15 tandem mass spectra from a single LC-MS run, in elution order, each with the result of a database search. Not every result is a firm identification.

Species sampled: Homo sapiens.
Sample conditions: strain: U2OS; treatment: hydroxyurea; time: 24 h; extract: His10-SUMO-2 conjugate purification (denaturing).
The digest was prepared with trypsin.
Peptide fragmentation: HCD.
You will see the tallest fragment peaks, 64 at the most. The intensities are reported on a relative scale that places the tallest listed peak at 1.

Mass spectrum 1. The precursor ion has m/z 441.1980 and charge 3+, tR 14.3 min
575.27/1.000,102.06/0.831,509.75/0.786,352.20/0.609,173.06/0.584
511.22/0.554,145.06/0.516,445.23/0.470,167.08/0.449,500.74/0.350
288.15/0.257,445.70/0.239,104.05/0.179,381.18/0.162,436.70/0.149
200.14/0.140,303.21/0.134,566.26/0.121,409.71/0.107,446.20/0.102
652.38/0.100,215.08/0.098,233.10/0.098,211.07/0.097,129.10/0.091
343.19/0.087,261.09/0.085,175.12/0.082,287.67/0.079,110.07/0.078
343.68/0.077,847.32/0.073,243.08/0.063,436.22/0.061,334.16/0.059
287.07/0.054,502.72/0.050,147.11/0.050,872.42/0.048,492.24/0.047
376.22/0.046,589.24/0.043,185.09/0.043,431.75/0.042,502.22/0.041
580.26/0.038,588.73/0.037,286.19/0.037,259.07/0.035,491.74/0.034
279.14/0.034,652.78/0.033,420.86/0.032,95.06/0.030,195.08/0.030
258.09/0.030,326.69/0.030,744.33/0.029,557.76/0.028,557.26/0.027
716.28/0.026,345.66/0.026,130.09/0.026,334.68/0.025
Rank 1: (carb)-EMEADERDRK (99%)
PTMs: carbamylation on the N-terminus | Formula: C50H84N18O22S | Bonds covered: 8 of 9
What each peak is: 102.06 = immonium E, 104.05 = immonium M, 129.10 = y1-H2O, 130.09 = y1-NH3, 145.06 = a1, 147.11 = y1, 173.06 = b1, 233.10 = internal ME-CO, 243.08 = internal ME-H2O, 261.09 = internal ME, 286.19 = y2-NH3, 287.67 = y4 2+, 303.21 = y2, 343.19 = y5-H2O 2+, 343.68 = y5-NH3 2+, 352.20 = y5 2+, 409.71 = y6 2+, 436.22 = y7-H2O 2+, 445.23 = y7 2+, 500.74 = y8-H2O 2+, 509.75 = y8 2+, 566.26 = y9-H2O 2+, 575.27 = y9 2+, 872.42 = y7-NH3

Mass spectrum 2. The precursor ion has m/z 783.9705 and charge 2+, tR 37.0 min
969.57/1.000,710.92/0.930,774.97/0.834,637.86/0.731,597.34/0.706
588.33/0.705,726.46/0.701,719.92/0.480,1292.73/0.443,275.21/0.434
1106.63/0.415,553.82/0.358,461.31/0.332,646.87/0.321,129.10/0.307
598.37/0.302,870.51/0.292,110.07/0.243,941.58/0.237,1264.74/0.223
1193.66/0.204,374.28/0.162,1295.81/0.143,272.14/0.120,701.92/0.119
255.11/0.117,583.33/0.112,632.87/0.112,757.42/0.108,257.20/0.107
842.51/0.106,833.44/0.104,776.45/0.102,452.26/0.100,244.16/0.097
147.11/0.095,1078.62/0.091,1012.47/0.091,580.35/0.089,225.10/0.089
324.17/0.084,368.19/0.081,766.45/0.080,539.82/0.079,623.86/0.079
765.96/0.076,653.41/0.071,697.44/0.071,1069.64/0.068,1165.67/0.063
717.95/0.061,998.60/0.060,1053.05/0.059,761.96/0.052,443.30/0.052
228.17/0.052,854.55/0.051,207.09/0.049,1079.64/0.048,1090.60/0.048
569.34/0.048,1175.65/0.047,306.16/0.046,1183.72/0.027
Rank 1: DRLLASTLVHSVKK (99%)
PTMs: none | Formula: C69H123N21O20 | Bonds covered: 11 of 13
What each peak is: 110.07 = immonium H, 129.10 = y1-H2O, 147.11 = y1, 207.09 = internal HS-H2O, 225.10 = internal HS, 228.17 = internal VK, 255.11 = b2-NH3, 257.20 = y2-H2O, 272.14 = b2, 275.21 = y2, 306.16 = internal VHS-H2O, 324.17 = internal VHS, 368.19 = b3-NH3, 374.28 = y3, 443.30 = y4-H2O, 452.26 = internal HSVK, 461.31 = y4, 553.82 = b10 2+, 569.34 = b5, 580.35 = y5-H2O, 588.33 = b11-H2O 2+, 597.34 = b11 2+, 598.37 = y5, 637.86 = b12-H2O 2+, 646.87 = b12 2+, 697.44 = y6, 701.92 = b13-H2O 2+, 710.92 = b13 2+, 717.95 = y13-NH3 2+, 726.46 = y13 2+, 757.42 = b7, 774.97 = precursor-H2O 2+, 842.51 = a8, 870.51 = b8, 941.58 = a9, 969.57 = b9, 998.60 = y9, 1069.64 = y10, 1106.63 = b10, 1165.67 = a11, 1175.65 = b11-H2O, 1193.66 = b11, 1264.74 = a12, 1292.73 = b12, 1295.81 = y12

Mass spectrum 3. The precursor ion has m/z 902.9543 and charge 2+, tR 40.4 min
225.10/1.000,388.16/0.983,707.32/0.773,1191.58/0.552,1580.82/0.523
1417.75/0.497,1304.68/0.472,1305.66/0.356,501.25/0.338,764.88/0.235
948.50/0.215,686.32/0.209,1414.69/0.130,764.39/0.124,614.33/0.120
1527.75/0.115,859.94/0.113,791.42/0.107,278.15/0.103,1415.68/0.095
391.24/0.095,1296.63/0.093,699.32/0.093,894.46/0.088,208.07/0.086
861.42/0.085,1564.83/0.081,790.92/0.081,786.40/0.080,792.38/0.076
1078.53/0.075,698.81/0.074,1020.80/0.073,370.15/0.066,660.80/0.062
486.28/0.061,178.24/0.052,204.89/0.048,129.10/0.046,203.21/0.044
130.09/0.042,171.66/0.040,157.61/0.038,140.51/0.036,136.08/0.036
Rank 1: SHYLLNESNRAELMK (99%)
PTMs: none | Formula: C77H125N23O25S | Bonds covered: 7 of 14
What each peak is: 129.10 = y1-H2O, 130.09 = y1-NH3, 136.08 = immonium Y, 225.10 = b2, 278.15 = y2, 370.15 = b3-H2O, 388.16 = b3, 391.24 = y3, 501.25 = b4, 614.33 = b5, 699.32 = b12-NH3 2+, 764.39 = b13 2+, 790.92 = y13 2+, 791.42 = y13 2+ isotope, 894.46 = precursor-NH3 2+, 948.50 = y8, 1191.58 = y10, 1304.68 = y11, 1414.69 = b12, 1417.75 = y12, 1527.75 = b13, 1580.82 = y13

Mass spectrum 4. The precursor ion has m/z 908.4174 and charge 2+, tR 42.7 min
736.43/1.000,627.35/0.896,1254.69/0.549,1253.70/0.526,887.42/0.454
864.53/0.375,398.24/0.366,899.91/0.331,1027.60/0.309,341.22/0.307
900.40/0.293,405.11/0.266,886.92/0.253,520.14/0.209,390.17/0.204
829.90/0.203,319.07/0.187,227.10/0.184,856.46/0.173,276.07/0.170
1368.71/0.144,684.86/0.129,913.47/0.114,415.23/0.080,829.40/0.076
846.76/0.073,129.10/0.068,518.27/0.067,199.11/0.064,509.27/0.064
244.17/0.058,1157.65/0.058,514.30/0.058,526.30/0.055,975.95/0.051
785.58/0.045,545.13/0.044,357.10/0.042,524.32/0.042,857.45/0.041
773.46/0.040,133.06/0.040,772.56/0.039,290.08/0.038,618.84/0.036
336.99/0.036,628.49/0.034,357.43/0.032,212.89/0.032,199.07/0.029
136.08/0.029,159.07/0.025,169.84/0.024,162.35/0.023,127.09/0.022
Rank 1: (carb)-DC(cam)EDPEYKPLQGPPK (99%)
PTMs: carbamylation on the N-terminus and carbamidomethylation on C2 | Formula: C78H118N20O28S | Bonds covered: 11 of 14
What each peak is: 129.10 = y1-H2O, 136.08 = immonium Y, 199.11 = internal PE-CO, 227.10 = internal PE, 244.17 = y2, 290.08 = internal C(cam)E, 319.07 = b2, 341.22 = y3, 390.17 = internal PEY, 398.24 = y4, 405.11 = internal C(cam)ED, 509.27 = y5-NH3, 514.30 = y9 2+, 518.27 = internal PEYK, 526.30 = y5, 545.13 = b4-H2O, 627.35 = y11 2+, 684.86 = y12 2+, 736.43 = y7, 829.40 = y14 2+, 864.53 = y8, 899.91 = precursor-NH3 2+, 1027.60 = y9, 1253.70 = y11, 1254.69 = y11 isotope

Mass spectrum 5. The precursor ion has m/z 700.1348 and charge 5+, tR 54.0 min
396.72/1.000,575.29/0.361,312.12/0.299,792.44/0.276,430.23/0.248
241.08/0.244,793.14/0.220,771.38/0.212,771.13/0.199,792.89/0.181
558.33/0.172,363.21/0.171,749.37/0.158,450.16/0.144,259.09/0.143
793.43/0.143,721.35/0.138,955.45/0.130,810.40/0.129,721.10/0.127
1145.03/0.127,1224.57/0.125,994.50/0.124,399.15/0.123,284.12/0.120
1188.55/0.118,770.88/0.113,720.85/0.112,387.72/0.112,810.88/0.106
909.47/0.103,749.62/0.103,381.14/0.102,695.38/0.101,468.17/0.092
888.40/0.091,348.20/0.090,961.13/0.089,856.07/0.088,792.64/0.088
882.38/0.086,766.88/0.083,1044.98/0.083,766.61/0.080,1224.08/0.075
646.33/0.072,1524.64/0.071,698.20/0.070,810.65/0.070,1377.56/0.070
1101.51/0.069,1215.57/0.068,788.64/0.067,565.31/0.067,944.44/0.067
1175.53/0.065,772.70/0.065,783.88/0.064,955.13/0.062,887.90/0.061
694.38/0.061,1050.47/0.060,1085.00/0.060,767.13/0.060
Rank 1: EEASSLNSLHLFSSSSNSHNNFISDPHKPDAK (90%)
PTMs: none | Formula: C149H226N44O54 | Bonds covered: 10 of 31
What each peak is: 241.08 = b2-H2O, 259.09 = b2, 284.12 = internal PDA, 312.12 = b3-H2O, 348.20 = y6 2+, 363.21 = internal PHK, 387.72 = y7-H2O 2+, 396.72 = y7 2+, 399.15 = b4-H2O, 430.23 = y4, 558.33 = y5, 575.29 = internal PHKPD, 646.33 = internal PHKPDA, 695.38 = y6, 772.70 = y21 3+, 792.44 = y7, 810.40 = y14 2+, 856.07 = y23 3+, 994.50 = y9, 1085.00 = y20 2+

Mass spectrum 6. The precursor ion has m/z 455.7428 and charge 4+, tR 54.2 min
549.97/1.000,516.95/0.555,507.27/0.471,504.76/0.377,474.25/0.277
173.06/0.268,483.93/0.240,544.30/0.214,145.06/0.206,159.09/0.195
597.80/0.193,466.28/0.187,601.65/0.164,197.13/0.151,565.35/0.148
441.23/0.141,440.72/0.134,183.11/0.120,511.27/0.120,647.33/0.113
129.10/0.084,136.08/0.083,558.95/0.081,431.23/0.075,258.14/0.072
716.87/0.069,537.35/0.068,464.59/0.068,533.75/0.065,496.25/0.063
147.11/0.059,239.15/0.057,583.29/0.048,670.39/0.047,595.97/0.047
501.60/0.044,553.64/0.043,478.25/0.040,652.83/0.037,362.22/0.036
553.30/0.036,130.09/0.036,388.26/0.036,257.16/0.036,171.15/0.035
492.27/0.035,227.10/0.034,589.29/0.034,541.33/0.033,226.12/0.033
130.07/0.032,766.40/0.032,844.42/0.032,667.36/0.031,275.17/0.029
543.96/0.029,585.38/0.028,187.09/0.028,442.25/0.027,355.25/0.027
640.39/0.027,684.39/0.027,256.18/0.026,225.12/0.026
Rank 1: (carb)-EVVRVWFC(cam)NRRQK (99%)
PTMs: carbamylation on the N-terminus and carbamidomethylation on C8 | Formula: C79H126N28O20S | Bonds covered: 9 of 12
What each peak is: 129.10 = y1-H2O, 130.09 = y1-NH3, 145.06 = a1, 147.11 = y1, 159.09 = immonium W, 173.06 = b1, 256.18 = internal VR, 257.16 = y2-H2O, 258.14 = y2-NH3, 275.17 = y2, 355.25 = internal VVR, 431.23 = y6 2+, 442.25 = internal RVW, 483.93 = y10 3+, 496.25 = y7-NH3 2+, 504.76 = y7 2+, 516.95 = y11 3+, 541.33 = internal VRVW, 549.97 = y12 3+, 589.29 = y8-NH3 2+, 597.80 = y8 2+, 647.33 = y9 2+, 684.39 = y5-NH3, 716.87 = y10-NH3 2+, 766.40 = y11-NH3 2+, 844.42 = y6-NH3

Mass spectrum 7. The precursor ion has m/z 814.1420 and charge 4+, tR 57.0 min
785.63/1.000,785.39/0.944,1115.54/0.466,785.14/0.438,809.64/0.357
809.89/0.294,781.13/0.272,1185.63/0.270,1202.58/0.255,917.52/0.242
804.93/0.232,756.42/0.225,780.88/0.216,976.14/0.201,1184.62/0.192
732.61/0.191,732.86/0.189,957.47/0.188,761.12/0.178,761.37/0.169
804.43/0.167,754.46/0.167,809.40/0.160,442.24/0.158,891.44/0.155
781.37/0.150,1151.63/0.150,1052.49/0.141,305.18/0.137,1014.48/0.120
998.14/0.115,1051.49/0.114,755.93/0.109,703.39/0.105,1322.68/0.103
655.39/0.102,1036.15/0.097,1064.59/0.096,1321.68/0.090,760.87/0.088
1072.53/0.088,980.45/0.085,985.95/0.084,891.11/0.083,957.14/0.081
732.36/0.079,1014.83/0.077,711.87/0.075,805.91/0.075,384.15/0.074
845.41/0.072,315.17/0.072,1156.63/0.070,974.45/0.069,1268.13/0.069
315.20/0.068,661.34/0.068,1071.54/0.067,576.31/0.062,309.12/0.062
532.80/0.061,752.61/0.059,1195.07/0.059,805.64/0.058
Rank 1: DPNGPTHSSTLFVRDDGSSMSFYVRPSPAK isolated at M+1 (90%)
PTMs: none | Formula: C141H214N40O47S | Bonds covered: 13 of 29
What each peak is: 309.12 = b3-H2O, 315.20 = y3, 384.15 = b4, 532.80 = y9 2+, 576.31 = y10 2+, 655.39 = y6, 732.36 = y27 4+, 732.61 = y27 4+ isotope, 732.86 = y27 4+ 2nd isotope, 754.46 = y7, 760.87 = y28 4+, 761.12 = y28 4+ isotope, 761.37 = y28 4+ 2nd isotope, 809.40 = precursor-H2O 4+, 809.64 = precursor-NH3 4+, 809.89 = precursor-NH3 4+ isotope, 845.41 = y23 3+, 891.11 = y24 3+, 891.44 = y24 3+ isotope, 917.52 = y8, 957.14 = y26 3+, 957.47 = y26 3+ isotope, 976.14 = y27 3+, 985.95 = b19 2+, 1036.15 = b29 3+, 1064.59 = y9, 1151.63 = y10

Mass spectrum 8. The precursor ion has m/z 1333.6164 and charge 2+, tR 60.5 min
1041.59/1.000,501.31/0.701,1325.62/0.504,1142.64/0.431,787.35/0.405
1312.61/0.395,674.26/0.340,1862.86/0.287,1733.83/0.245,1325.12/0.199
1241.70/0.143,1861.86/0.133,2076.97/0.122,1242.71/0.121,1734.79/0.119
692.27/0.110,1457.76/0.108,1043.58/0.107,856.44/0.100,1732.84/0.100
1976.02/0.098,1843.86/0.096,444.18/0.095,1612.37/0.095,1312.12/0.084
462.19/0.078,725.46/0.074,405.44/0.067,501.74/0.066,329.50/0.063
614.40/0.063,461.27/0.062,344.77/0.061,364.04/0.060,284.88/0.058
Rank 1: (carb)-TTSEETLEDC(cam)SEVTPAMQIPRTK (90%)
PTMs: carbamylation on the N-terminus and carbamidomethylation on C10 | Formula: C108H180N30O44S2 | Bonds covered: 10 of 22
What each peak is: 444.18 = b4-H2O, 462.19 = b4, 501.31 = y4, 614.40 = y5, 674.26 = b6-H2O, 692.27 = b6, 787.35 = b7-H2O, 1041.59 = y9, 1142.64 = y10, 1241.70 = y11, 1325.12 = precursor-NH3 2+, 1325.62 = precursor-NH3 2+ isotope, 1457.76 = y13, 1732.84 = y15, 1843.86 = y16-H2O, 1861.86 = y16, 1862.86 = y16 isotope

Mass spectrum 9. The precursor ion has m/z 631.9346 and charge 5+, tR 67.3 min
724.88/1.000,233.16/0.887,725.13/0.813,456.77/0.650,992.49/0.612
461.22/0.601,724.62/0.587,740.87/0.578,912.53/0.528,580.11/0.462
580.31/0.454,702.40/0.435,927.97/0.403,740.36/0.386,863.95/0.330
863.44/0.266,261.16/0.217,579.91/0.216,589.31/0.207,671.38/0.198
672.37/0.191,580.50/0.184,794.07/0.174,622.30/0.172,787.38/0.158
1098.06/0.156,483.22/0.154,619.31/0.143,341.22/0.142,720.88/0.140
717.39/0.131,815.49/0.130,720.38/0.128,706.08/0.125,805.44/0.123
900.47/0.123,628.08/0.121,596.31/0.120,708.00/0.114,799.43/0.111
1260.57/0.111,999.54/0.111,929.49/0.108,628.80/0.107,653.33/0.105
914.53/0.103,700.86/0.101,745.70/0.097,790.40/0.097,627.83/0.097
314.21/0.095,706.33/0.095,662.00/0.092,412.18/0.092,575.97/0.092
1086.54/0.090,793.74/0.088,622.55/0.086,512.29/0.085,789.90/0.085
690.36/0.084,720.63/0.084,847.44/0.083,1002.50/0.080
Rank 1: FLPDAQALKPIRIDDYEEEPILKPGC(cam)K (90%)
PTMs: carbamidomethylation on C26 | Formula: C143H227N35O43S | Bonds covered: 6 of 26
What each peak is: 233.16 = a2, 261.16 = b2, 412.18 = internal PDAQ, 456.77 = y8 2+, 461.22 = y4, 483.22 = internal PDAQA, 512.29 = y9-H2O 2+, 579.91 = y25 5+, 580.11 = y25 5+ isotope, 580.31 = y25 5+ 2nd isotope, 580.50 = y25 5+ 3rd isotope, 589.31 = y5, 596.31 = internal PDAQAL, 702.40 = y6, 815.49 = y7, 912.53 = y8

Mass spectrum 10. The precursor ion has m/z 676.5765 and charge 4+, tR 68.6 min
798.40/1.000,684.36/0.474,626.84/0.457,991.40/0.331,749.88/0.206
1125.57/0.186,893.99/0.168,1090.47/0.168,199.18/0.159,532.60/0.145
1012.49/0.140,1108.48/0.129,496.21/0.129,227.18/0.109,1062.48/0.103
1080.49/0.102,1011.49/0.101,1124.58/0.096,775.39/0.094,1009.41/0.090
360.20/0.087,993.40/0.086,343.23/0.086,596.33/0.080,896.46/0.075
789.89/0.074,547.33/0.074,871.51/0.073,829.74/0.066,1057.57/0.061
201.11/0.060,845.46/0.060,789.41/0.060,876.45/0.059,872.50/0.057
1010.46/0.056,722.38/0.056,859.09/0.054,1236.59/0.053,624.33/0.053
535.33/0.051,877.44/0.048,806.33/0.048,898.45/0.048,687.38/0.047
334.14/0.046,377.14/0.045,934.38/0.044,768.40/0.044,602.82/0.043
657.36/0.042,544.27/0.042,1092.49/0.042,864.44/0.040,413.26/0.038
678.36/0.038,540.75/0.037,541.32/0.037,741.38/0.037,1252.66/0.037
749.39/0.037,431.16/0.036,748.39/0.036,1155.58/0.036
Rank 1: ESYC(cam)QRQGVPMN(deam)SLRFLFEGQR (99%)
PTMs: carbamidomethylation on C4 and deamidation on N12 | Formula: C116H179N35O36S2 | Bonds covered: 11 of 21
What each peak is: 334.14 = internal FEG, 360.20 = y3, 431.16 = internal PMN(deam)S, 496.21 = b8-H2O 2+, 532.60 = y13 3+, 626.84 = y10 2+, 684.36 = y11 2+, 749.39 = y6, 749.88 = y12 2+, 775.39 = y19 3+, 789.41 = y13-H2O 2+, 789.89 = y13-NH3 2+, 798.40 = y13 2+, 806.33 = b6-H2O, 829.74 = y20 3+, 876.45 = y15 2+, 896.46 = y7, 934.38 = b7-H2O, 991.40 = b8-H2O, 1009.41 = b8, 1080.49 = a9, 1090.47 = b9-H2O, 1108.48 = b9, 1252.66 = y10

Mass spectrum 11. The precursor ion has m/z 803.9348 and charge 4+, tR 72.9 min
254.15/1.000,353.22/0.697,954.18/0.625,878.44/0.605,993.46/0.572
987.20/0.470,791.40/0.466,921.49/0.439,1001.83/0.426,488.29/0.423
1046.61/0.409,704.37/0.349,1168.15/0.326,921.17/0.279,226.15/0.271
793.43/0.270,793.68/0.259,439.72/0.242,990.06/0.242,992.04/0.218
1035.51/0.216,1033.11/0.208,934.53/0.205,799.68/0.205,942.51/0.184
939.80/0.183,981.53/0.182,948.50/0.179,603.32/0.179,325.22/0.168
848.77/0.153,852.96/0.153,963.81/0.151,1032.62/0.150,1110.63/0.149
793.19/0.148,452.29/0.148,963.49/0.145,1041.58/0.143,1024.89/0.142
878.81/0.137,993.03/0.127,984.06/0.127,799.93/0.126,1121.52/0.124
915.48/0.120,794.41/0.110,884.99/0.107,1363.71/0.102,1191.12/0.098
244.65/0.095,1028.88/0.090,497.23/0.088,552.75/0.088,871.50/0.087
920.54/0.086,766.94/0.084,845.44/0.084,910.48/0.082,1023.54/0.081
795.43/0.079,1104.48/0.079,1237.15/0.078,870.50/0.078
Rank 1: (carb)-PLVVQVPTFARRSNVLTGLQDSSTDNRAK (90%)
PTMs: carbamylation on the N-terminus | Formula: C137H230N44O45 | Bonds covered: 13 of 28
What each peak is: 226.15 = a2, 244.65 = y4 2+, 254.15 = b2, 325.22 = a3, 353.22 = b3, 439.72 = y8 2+, 452.29 = b4, 488.29 = y4, 497.23 = y9 2+, 552.75 = y10-NH3 2+, 603.32 = y5, 704.37 = y6, 791.40 = y7, 794.41 = y15-NH3 2+, 799.68 = precursor-NH3 4+, 799.93 = precursor-NH3 4+ isotope, 845.44 = y23 3+, 878.44 = y8, 954.18 = y26 3+, 987.20 = y27 3+, 990.06 = b18 2+, 993.46 = y9, 1024.89 = y28 3+, 1046.61 = b19 2+, 1104.48 = y10-NH3, 1110.63 = b20 2+, 1121.52 = y10, 1168.15 = b21 2+

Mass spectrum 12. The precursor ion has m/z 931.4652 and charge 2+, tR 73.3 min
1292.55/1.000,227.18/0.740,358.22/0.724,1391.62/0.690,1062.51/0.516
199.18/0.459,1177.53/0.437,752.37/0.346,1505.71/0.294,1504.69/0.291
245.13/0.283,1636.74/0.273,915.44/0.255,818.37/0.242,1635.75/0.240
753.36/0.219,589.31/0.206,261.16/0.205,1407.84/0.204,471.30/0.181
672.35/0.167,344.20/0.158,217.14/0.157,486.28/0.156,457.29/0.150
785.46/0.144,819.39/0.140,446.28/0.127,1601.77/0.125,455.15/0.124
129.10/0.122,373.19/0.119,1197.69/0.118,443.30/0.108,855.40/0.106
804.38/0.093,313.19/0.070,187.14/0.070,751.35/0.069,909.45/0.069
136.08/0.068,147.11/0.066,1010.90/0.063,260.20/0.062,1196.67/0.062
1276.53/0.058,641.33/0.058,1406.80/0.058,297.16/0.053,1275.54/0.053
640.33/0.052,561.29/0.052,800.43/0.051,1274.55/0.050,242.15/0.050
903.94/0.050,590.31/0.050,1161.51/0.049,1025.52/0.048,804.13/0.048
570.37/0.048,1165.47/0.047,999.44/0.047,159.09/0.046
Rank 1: LIMLVDDFYYGRDGGK (99%)
PTMs: none | Formula: C85H128N20O25S | Bonds covered: 11 of 15
What each peak is: 129.10 = y1-H2O, 136.08 = immonium Y, 147.11 = y1, 199.18 = a2, 217.14 = internal IM-CO, 227.18 = b2, 245.13 = internal IM, 261.16 = y3, 344.20 = internal MLV, 358.22 = b3, 443.30 = a4, 457.29 = internal IMLV, 471.30 = b4, 570.37 = b5, 589.31 = y6, 752.37 = y7, 800.43 = b7, 818.37 = y14 2+, 915.44 = y8, 1062.51 = y9, 1177.53 = y10, 1274.55 = y11-H2O, 1275.54 = y11-NH3, 1292.55 = y11, 1391.62 = y12, 1504.69 = y13, 1601.77 = b13, 1635.75 = y14, 1636.74 = y14 isotope

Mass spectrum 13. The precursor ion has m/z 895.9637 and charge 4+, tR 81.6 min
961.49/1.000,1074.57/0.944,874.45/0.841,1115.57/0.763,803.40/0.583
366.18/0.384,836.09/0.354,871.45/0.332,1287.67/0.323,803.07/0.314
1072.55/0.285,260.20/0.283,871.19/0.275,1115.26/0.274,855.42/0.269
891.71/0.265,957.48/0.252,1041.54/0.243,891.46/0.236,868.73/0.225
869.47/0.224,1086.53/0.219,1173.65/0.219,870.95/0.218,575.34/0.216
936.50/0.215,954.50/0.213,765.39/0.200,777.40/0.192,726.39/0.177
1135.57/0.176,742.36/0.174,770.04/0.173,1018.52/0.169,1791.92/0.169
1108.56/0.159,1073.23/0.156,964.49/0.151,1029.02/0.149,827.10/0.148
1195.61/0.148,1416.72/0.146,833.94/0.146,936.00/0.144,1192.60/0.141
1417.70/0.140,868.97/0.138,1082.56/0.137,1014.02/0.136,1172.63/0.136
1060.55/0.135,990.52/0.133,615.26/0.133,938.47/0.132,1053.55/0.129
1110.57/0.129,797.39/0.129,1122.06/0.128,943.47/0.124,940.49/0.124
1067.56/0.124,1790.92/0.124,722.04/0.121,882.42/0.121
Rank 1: VHEYNVLLETLSRTEEIHENVISPSDLSDIK isolated at M+1 (90%)
PTMs: none | Formula: C156H251N41O55 | Bonds covered: 16 of 30
What each peak is: 260.20 = y2, 366.18 = b3, 575.34 = y5, 615.26 = internal PSDLSD, 722.04 = b18 3+, 742.36 = b6, 777.40 = y7, 803.07 = b20 3+, 803.40 = b20 3+ isotope, 833.94 = y15 2+, 836.09 = b21 3+, 855.42 = b7, 870.95 = y30 4+, 871.45 = y23 3+, 874.45 = y8, 891.46 = precursor-NH3 4+, 891.71 = precursor-NH3 4+ isotope, 943.47 = y9-H2O, 957.48 = b16 2+, 961.49 = y9, 1014.02 = b17 2+, 1074.57 = y10, 1082.56 = b18 2+, 1173.65 = y11, 1287.67 = y12, 1416.72 = y13

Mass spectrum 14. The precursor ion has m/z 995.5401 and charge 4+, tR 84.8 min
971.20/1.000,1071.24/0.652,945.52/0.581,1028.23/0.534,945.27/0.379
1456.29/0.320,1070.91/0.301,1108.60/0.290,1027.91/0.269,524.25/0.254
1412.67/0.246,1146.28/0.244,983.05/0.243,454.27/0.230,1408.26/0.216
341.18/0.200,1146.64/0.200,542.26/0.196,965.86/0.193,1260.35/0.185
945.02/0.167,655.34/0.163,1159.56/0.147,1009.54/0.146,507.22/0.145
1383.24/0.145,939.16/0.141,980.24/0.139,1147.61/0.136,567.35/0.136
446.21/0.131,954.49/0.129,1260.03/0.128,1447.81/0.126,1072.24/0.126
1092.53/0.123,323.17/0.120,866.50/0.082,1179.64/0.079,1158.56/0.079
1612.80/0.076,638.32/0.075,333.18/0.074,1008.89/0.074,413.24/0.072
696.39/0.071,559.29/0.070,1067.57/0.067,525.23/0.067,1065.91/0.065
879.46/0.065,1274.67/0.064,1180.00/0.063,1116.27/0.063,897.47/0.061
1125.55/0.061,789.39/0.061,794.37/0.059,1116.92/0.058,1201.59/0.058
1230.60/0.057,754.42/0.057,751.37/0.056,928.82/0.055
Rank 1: SNPGSVIIEGLPPGIPFRKPC(cam)TFGSQNLERILAVADK isolated at M+1 (55%)
What each peak is: 333.18 = y3, 341.18 = internal PGSV, 413.24 = internal IIEG, 454.27 = internal PGSVI, 524.25 = b6-H2O, 525.23 = b6-NH3, 542.26 = b6, 567.35 = internal PGSVII, 638.32 = b7-NH3, 655.34 = b7, 879.46 = b9-H2O, 897.47 = b9, 945.02 = y35 4+, 945.27 = y35 4+ isotope, 945.52 = y35 4+ 2nd isotope, 954.49 = b10, 971.20 = y26 3+, 1008.89 = y27 3+, 1027.91 = y28 3+, 1067.57 = b11, 1070.91 = y29 3+, 1071.24 = y29 3+ isotope, 1108.60 = y30 3+, 1146.28 = y31 3+, 1146.64 = b12-H2O, 1147.61 = b12-NH3, 1456.29 = y26 2+

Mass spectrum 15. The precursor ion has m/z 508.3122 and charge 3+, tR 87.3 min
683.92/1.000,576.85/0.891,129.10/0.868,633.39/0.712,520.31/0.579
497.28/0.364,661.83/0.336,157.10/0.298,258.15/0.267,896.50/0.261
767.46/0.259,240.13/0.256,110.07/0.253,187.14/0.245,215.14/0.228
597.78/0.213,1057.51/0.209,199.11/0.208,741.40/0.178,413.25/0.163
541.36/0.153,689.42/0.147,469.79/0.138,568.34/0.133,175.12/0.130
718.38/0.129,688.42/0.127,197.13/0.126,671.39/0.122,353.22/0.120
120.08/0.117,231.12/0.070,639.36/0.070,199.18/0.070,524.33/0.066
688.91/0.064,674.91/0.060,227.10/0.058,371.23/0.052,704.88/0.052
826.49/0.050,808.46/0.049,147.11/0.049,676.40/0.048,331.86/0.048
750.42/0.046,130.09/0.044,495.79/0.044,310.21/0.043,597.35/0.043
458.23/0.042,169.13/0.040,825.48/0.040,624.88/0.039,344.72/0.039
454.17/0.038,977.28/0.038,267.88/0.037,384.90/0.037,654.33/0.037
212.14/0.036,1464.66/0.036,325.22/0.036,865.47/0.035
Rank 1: (carb)-LTLLTLHFPRLR (99%)
PTMs: carbamylation on the N-terminus | Formula: C71H119N21O16 | Bonds covered: 9 of 11
What each peak is: 110.07 = immonium H, 120.08 = immonium F, 129.10 = a1, 157.10 = b1, 175.12 = y1, 187.14 = internal TL-CO, 197.13 = internal TL-H2O, 215.14 = internal TL, 240.13 = b2-H2O, 258.15 = b2, 344.72 = y5 2+, 353.22 = b3-H2O, 371.23 = b3, 384.90 = y9 3+, 413.25 = y6 2+, 469.79 = y7 2+, 520.31 = y8 2+, 524.33 = y4-NH3, 541.36 = y4, 568.34 = y9-NH3 2+, 576.85 = y9 2+, 624.88 = y10-NH3 2+, 633.39 = y10 2+, 671.39 = y5-NH3, 674.91 = b11 2+, 683.92 = y11 2+, 688.42 = y5, 808.46 = y6-NH3, 825.48 = y6